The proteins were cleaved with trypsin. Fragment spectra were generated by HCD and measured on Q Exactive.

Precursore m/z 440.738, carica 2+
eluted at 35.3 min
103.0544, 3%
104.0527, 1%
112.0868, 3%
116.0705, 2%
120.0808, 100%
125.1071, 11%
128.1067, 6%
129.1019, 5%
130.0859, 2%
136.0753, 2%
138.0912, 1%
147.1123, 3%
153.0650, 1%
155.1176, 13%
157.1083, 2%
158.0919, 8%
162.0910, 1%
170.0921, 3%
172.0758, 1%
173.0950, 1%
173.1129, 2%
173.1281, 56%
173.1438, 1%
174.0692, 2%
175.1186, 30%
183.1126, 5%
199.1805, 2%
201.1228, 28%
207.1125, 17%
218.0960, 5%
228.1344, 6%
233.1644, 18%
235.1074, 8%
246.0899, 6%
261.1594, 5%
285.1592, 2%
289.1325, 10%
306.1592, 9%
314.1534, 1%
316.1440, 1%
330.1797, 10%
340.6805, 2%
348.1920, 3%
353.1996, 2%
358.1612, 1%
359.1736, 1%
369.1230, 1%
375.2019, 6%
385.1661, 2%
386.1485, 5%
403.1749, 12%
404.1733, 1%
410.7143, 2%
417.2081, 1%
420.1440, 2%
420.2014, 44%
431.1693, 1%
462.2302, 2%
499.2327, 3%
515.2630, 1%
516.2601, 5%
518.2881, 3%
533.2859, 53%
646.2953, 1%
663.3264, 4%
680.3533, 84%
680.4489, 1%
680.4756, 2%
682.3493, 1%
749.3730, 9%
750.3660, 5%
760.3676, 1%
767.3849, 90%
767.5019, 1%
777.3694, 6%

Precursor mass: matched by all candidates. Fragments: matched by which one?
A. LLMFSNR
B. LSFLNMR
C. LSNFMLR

B fits best. Tally of matched b and y ions: 2 for A, 9 for B and 6 for C.

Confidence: 99%
What each peak is: 104.05 immonium M | 112.09 immonium R-NH3 | 120.08 immonium F | 157.11 y1-H2O | 158.09 y1-NH3 | 173.13 a2 | 175.12 y1 | 183.11 b2-H2O | 201.12 b2 | 207.11 int SF-CO | 218.10 int NM-CO | 228.13 int LN | 233.16 int FL-CO | 235.11 int SF | 246.09 int NM | 261.16 int FL | 289.13 y2-NH3 | 306.16 y2 | 330.18 b3-H2O | 340.68 y5++ | 348.19 b3 | 359.17 int LNM | 375.20 int FLN | 403.17 y3-NH3 | 420.20 y3 | 462.23 int SFLN | 516.26 y4-NH3 | 533.29 y4 | 663.33 y5-NH3 | 680.35 y5 | 749.37 y6-H2O | 750.37 y6-NH3 | 767.38 y6